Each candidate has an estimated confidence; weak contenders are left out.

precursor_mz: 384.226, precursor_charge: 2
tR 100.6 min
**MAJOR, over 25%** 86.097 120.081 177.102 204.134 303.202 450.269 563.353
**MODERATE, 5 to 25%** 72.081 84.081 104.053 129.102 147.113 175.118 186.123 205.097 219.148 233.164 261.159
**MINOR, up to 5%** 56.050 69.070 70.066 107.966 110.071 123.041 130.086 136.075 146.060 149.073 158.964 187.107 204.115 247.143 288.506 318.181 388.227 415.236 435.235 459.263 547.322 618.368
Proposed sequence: GFIFVGK [very strong, 99%]
Modifications: none
Theoretical neutral mass: 766.4378 Da
Explained intensity: 90%
Observed mass: 766.437 Da
Order not fixed by the main ion series: G1-F2
Peak identities:
immonium V	72.081
immonium K-NH3	84.081
immonium L/I	86.097
immonium F	120.081
y1-H2O	129.102
y1-NH3	130.086
y1	147.113
a2	177.102
y2-H2O	186.123
y2-NH3	187.107
y2	204.134
b2	205.097
internal FV-CO	219.148
internal FI-CO	233.164
internal FV	247.143
internal FI	261.159
y3	303.202
b3	318.181
y4	450.269
y5	563.353

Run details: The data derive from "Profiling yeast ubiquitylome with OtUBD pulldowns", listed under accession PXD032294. Derived from Saccharomyces cerevisiae. Sample details: material: whole cell lysate, affinity pulldown eluate; medium: YPD; time: mid-exponential phase. Cleaved with trypsin. Analysis was carried out on Q Exactive.